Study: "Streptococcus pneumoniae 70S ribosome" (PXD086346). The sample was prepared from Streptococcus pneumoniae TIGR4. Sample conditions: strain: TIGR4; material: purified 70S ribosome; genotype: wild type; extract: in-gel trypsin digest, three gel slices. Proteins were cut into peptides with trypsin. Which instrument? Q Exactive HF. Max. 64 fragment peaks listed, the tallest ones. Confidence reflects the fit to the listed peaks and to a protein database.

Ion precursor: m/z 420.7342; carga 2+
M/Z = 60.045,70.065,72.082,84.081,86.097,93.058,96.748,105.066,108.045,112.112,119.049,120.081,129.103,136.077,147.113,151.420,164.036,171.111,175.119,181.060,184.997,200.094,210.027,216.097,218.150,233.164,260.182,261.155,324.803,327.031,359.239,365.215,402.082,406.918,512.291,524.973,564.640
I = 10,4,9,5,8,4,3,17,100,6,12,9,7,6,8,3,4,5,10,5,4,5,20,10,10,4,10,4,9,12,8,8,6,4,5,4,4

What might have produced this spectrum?
SQLFFAK (high)

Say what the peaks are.
60.045 a1; 84.081 imm K-NH3; 86.097 imm L/I; 120.081 imm F; 129.103 y1-H2O; 147.113 y1; 216.097 b2; 218.150 y2; 365.215 y3; 512.291 y4

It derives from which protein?
Immunity protein (SP_1988, A0A0H2URR8), residues 554 to 560.

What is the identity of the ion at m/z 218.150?
Ion y2 is the peak at m/z 218.150: the last 2 residues (AK), charge 1+.